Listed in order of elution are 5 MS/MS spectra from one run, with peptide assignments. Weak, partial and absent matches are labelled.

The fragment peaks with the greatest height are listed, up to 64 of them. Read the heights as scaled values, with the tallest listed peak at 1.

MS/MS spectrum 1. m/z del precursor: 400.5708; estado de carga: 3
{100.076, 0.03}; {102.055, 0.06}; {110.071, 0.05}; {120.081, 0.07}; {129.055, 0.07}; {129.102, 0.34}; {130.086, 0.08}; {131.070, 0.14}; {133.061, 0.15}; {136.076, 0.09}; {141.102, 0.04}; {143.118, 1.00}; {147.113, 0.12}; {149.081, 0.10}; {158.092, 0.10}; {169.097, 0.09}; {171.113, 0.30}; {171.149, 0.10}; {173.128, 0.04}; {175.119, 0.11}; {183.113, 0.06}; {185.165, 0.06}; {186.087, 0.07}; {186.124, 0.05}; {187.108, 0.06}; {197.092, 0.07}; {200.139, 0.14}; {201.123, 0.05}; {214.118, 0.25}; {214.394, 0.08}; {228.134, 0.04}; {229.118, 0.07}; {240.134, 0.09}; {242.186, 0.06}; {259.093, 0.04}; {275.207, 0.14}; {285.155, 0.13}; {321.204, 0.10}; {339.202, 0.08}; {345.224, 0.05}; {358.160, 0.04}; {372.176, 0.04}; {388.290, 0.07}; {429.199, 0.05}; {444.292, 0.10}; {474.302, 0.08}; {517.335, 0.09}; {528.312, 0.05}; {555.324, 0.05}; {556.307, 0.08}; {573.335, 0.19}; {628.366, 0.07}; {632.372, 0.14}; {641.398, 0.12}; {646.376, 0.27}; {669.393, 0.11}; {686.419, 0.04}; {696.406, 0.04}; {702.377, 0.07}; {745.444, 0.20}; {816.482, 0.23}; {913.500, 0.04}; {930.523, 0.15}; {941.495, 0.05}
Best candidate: VAAAAATEARLR
P(correct): 75%
Could also be: none
Labelled peaks:
{100.076, 0.03} unassigned; {102.055, 0.06} immonium E; {110.071, 0.05} unassigned; {120.081, 0.07} unassigned; {129.055, 0.07} unassigned; {129.102, 0.34} unassigned; {130.086, 0.08} unassigned; {131.070, 0.14} unassigned; {133.061, 0.15} unassigned; {136.076, 0.09} unassigned; {141.102, 0.04} unassigned; {143.118, 1.00} a2; {147.113, 0.12} unassigned; {149.081, 0.10} unassigned; {158.092, 0.10} y1-17; {169.097, 0.09} unassigned; {171.113, 0.30} b2; {171.149, 0.10} unassigned; {173.128, 0.04} unassigned; {175.119, 0.11} y1; {183.113, 0.06} unassigned; {185.165, 0.06} unassigned; {186.087, 0.07} unassigned; {186.124, 0.05} unassigned; {187.108, 0.06} unassigned; {197.092, 0.07} unassigned; {200.139, 0.14} unassigned; {201.123, 0.05} unassigned; {214.118, 0.25} int AAA; {214.394, 0.08} unassigned; {228.134, 0.04} unassigned; {229.118, 0.07} unassigned; {240.134, 0.09} unassigned; {242.186, 0.06} unassigned; {259.093, 0.04} unassigned; {275.207, 0.14} unassigned; {285.155, 0.13} int AAAA; {321.204, 0.10} unassigned; {339.202, 0.08} unassigned; {345.224, 0.05} unassigned; {358.160, 0.04} unassigned; {372.176, 0.04} unassigned; {388.290, 0.07} unassigned; {429.199, 0.05} unassigned; {444.292, 0.10} unassigned; {474.302, 0.08} unassigned; {517.335, 0.09} unassigned; {528.312, 0.05} a7; {555.324, 0.05} unassigned; {556.307, 0.08} b7; {573.335, 0.19} unassigned; {628.366, 0.07} unassigned; {632.372, 0.14} unassigned; {641.398, 0.12} unassigned; {646.376, 0.27} unassigned; {669.393, 0.11} unassigned; {686.419, 0.04} unassigned; {696.406, 0.04} unassigned; {702.377, 0.07} unassigned; {745.444, 0.20} unassigned; {816.482, 0.23} unassigned; {913.500, 0.04} unassigned; {930.523, 0.15} unassigned; {941.495, 0.05} unassigned

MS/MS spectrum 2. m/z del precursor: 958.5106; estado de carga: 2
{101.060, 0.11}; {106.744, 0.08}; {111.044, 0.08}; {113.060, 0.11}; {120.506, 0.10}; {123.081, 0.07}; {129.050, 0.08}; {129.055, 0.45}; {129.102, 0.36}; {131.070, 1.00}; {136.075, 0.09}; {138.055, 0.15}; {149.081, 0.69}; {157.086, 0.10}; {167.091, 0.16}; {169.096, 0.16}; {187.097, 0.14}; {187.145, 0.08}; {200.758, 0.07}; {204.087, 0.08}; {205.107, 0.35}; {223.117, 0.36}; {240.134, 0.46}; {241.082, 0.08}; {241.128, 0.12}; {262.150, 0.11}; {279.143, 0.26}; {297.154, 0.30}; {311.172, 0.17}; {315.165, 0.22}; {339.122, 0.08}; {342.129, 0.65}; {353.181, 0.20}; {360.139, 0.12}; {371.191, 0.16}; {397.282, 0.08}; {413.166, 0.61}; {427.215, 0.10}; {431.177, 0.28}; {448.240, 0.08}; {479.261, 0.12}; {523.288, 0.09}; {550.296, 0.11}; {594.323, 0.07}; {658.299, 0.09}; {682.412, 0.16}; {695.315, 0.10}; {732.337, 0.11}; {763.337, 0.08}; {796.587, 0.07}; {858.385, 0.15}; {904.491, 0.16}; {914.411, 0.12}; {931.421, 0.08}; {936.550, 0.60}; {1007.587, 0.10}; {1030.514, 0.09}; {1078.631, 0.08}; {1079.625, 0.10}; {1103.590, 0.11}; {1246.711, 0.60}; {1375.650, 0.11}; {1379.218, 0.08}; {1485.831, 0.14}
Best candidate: (+42.01)-SETAPAAPAAAPPAEKAPVK
P(correct): 85%
Could also be: none
Modified residues: acetylation on the N-terminus | Elemental formula: C85H138N22O28
Labelled peaks:
{101.060, 0.11} unassigned; {106.744, 0.08} unassigned; {111.044, 0.08} unassigned; {113.060, 0.11} unassigned; {120.506, 0.10} unassigned; {123.081, 0.07} unassigned; {129.050, 0.08} unassigned; {129.055, 0.45} unassigned; {129.102, 0.36} y1-18; {131.070, 1.00} unassigned; {136.075, 0.09} unassigned; {138.055, 0.15} unassigned; {149.081, 0.69} unassigned; {157.086, 0.10} unassigned; {167.091, 0.16} unassigned; {169.096, 0.16} unassigned; {187.097, 0.14} unassigned; {187.145, 0.08} unassigned; {200.758, 0.07} unassigned; {204.087, 0.08} unassigned; {205.107, 0.35} unassigned; {223.117, 0.36} unassigned; {240.134, 0.46} int APA; {241.082, 0.08} b2-18; {241.128, 0.12} unassigned; {262.150, 0.11} unassigned; {279.143, 0.26} unassigned; {297.154, 0.30} unassigned; {311.172, 0.17} int APAA; {315.165, 0.22} unassigned; {339.122, 0.08} unassigned; {342.129, 0.65} b3-18; {353.181, 0.20} unassigned; {360.139, 0.12} b3; {371.191, 0.16} unassigned; {397.282, 0.08} unassigned; {413.166, 0.61} b4-18; {427.215, 0.10} unassigned; {431.177, 0.28} b4; {448.240, 0.08} unassigned; {479.261, 0.12} int PAAPAA; {523.288, 0.09} int PPAEK; {550.296, 0.11} unassigned; {594.323, 0.07} int PPAEKA; {658.299, 0.09} unassigned; {682.412, 0.16} unassigned; {695.315, 0.10} unassigned; {732.337, 0.11} unassigned; {763.337, 0.08} unassigned; {796.587, 0.07} unassigned; {858.385, 0.15} unassigned; {904.491, 0.16} unassigned; {914.411, 0.12} unassigned; {931.421, 0.08} unassigned; {936.550, 0.60} y9; {1007.587, 0.10} y10; {1030.514, 0.09} unassigned; {1078.631, 0.08} y11; {1079.625, 0.10} y11 M+1; {1103.590, 0.11} unassigned; {1246.711, 0.60} y13; {1375.650, 0.11} unassigned; {1379.218, 0.08} unassigned; {1485.831, 0.14} y16

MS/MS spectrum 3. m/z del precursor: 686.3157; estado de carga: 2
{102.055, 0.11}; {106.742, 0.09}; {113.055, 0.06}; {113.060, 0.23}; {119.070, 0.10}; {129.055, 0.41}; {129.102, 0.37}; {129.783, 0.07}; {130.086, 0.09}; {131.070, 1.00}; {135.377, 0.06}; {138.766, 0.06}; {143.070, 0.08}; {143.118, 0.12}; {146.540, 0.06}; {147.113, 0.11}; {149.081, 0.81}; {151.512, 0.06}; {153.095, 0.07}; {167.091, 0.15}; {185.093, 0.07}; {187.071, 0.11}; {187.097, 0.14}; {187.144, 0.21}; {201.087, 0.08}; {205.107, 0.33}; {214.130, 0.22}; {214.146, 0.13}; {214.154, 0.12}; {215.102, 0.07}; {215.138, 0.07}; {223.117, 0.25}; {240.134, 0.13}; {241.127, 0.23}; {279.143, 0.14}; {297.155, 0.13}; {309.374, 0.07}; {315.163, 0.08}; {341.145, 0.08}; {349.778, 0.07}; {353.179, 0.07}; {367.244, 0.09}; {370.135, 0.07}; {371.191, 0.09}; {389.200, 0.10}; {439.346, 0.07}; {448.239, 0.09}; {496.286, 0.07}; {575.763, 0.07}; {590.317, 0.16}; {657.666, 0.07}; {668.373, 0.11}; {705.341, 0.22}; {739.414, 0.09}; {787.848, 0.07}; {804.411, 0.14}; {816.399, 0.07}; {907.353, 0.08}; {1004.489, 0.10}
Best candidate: unknown

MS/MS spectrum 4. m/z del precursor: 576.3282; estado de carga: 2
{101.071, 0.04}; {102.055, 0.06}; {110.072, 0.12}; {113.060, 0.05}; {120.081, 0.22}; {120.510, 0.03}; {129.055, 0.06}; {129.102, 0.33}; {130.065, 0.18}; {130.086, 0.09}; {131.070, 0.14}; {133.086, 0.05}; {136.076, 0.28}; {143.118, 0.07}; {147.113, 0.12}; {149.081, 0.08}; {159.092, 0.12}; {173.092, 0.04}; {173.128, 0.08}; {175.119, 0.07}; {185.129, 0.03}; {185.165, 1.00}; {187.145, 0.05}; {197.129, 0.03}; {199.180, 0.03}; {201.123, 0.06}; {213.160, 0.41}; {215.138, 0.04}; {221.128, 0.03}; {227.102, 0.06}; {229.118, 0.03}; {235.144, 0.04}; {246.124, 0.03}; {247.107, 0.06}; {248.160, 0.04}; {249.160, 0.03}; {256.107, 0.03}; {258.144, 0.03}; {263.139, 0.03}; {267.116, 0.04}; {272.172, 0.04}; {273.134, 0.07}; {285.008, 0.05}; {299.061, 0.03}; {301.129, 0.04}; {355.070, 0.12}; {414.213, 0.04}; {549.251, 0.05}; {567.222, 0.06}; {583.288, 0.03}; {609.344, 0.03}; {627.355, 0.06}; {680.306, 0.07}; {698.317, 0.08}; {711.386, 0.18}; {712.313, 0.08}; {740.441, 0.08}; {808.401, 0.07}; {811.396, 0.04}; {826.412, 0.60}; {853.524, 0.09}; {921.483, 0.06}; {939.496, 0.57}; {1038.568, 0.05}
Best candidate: LVIKQEYMK
P(correct): 98%
Could also be: none
Modified residues: none | Elemental formula: C53H90N12O14S
Labelled peaks:
{101.071, 0.04} immonium Q; {102.055, 0.06} immonium E; {110.072, 0.12} unassigned; {113.060, 0.05} unassigned; {120.081, 0.22} unassigned; {120.510, 0.03} unassigned; {129.055, 0.06} unassigned; {129.102, 0.33} y1-18; {130.065, 0.18} unassigned; {130.086, 0.09} y1-17; {131.070, 0.14} unassigned; {133.086, 0.05} unassigned; {136.076, 0.28} immonium Y; {143.118, 0.07} unassigned; {147.113, 0.12} y1; {149.081, 0.08} unassigned; {159.092, 0.12} unassigned; {173.092, 0.04} unassigned; {173.128, 0.08} unassigned; {175.119, 0.07} unassigned; {185.129, 0.03} unassigned; {185.165, 1.00} a2; {187.145, 0.05} unassigned; {197.129, 0.03} unassigned; {199.180, 0.03} unassigned; {201.123, 0.06} unassigned; {213.160, 0.41} b2; {215.138, 0.04} unassigned; {221.128, 0.03} unassigned; {227.102, 0.06} unassigned; {229.118, 0.03} unassigned; {235.144, 0.04} unassigned; {246.124, 0.03} unassigned; {247.107, 0.06} unassigned; {248.160, 0.04} unassigned; {249.160, 0.03} unassigned; {256.107, 0.03} unassigned; {258.144, 0.03} unassigned; {263.139, 0.03} unassigned; {267.116, 0.04} unassigned; {272.172, 0.04} unassigned; {273.134, 0.07} unassigned; {285.008, 0.05} unassigned; {299.061, 0.03} unassigned; {301.129, 0.04} unassigned; {355.070, 0.12} unassigned; {414.213, 0.04} unassigned; {549.251, 0.05} unassigned; {567.222, 0.06} unassigned; {583.288, 0.03} unassigned; {609.344, 0.03} unassigned; {627.355, 0.06} unassigned; {680.306, 0.07} y5-18; {698.317, 0.08} y5; {711.386, 0.18} unassigned; {712.313, 0.08} unassigned; {740.441, 0.08} unassigned; {808.401, 0.07} y6-18; {811.396, 0.04} unassigned; {826.412, 0.60} y6; {853.524, 0.09} unassigned; {921.483, 0.06} y7-18; {939.496, 0.57} y7; {1038.568, 0.05} y8

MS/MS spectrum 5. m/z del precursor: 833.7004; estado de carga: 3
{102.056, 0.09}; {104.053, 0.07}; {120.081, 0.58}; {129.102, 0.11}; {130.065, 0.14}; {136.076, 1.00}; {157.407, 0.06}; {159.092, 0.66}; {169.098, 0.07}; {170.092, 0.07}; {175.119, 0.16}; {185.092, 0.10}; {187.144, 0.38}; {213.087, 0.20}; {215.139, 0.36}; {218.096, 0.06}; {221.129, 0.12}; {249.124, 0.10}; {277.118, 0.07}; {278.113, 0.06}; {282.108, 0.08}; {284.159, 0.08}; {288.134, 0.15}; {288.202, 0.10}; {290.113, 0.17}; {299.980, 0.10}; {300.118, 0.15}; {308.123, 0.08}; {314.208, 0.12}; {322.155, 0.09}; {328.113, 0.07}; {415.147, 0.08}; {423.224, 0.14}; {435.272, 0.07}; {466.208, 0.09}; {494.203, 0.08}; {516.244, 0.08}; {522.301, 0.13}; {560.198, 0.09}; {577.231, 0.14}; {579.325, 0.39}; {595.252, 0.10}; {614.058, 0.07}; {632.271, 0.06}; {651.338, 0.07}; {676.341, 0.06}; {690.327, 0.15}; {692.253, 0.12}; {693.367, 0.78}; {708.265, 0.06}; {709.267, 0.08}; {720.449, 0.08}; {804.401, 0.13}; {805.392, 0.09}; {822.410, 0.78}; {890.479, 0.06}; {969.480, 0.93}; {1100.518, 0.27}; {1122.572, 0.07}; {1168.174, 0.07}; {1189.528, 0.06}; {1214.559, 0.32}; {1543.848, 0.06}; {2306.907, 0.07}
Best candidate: GSYWTLDPDSYNMFENGSFLR
P(correct): 99%
Could also be: none
Modified residues: none | Elemental formula: C113H155N27O36S
Labelled peaks:
{102.056, 0.09} immonium E; {104.053, 0.07} immonium M; {120.081, 0.58} immonium F; {129.102, 0.11} unassigned; {130.065, 0.14} unassigned; {136.076, 1.00} immonium Y; {157.407, 0.06} unassigned; {159.092, 0.66} immonium W; {169.098, 0.07} unassigned; {170.092, 0.07} unassigned; {175.119, 0.16} y1; {185.092, 0.10} int DP-28; {187.144, 0.38} int TL-28; {213.087, 0.20} int DP; {215.139, 0.36} int TL; {218.096, 0.06} unassigned; {221.129, 0.12} unassigned; {249.124, 0.10} int FE-28; {277.118, 0.07} int FE; {278.113, 0.06} int YN; {282.108, 0.08} int PDS-18; {284.159, 0.08} unassigned; {288.134, 0.15} int WT; {288.202, 0.10} y2; {290.113, 0.17} b3-18; {299.980, 0.10} unassigned; {300.118, 0.15} int PDS; {308.123, 0.08} b3; {314.208, 0.12} unassigned; {322.155, 0.09} unassigned; {328.113, 0.07} int DPD; {415.147, 0.08} int DPDS; {423.224, 0.14} unassigned; {435.272, 0.07} y3; {466.208, 0.09} a4; {494.203, 0.08} b4; {516.244, 0.08} int WTLD; {522.301, 0.13} y4; {560.198, 0.09} unassigned; {577.231, 0.14} unassigned; {579.325, 0.39} y5; {595.252, 0.10} b5; {614.058, 0.07} unassigned; {632.271, 0.06} unassigned; {651.338, 0.07} unassigned; {676.341, 0.06} y6-17; {690.327, 0.15} b6-18; {692.253, 0.12} unassigned; {693.367, 0.78} y6; {708.265, 0.06} int PDSYNM; {709.267, 0.08} unassigned; {720.449, 0.08} unassigned; {804.401, 0.13} y7-18; {805.392, 0.09} y7-17; {822.410, 0.78} y7; {890.479, 0.06} unassigned; {969.480, 0.93} y8; {1100.518, 0.27} y9; {1122.572, 0.07} unassigned; {1168.174, 0.07} unassigned; {1189.528, 0.06} unassigned; {1214.559, 0.32} y10; {1543.848, 0.06} unassigned; {2306.907, 0.07} unassigned

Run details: The material is from Homo sapiens. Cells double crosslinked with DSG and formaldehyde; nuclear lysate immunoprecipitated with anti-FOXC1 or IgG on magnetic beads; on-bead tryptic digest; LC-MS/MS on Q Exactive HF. Experimental condition: strain: BT-549; material: cells (chromatin lysate); health: triple-negative breast cancer; medium: RPMI 1640 with 10% FBS; treatment: anti-FOXC1 pull-down; extract: RIME immunoprecipitation, on-bead tryptic digest. The sample was digested using trypsin. Fragmentation was carried out by HCD, with Q Exactive HF as the instrument.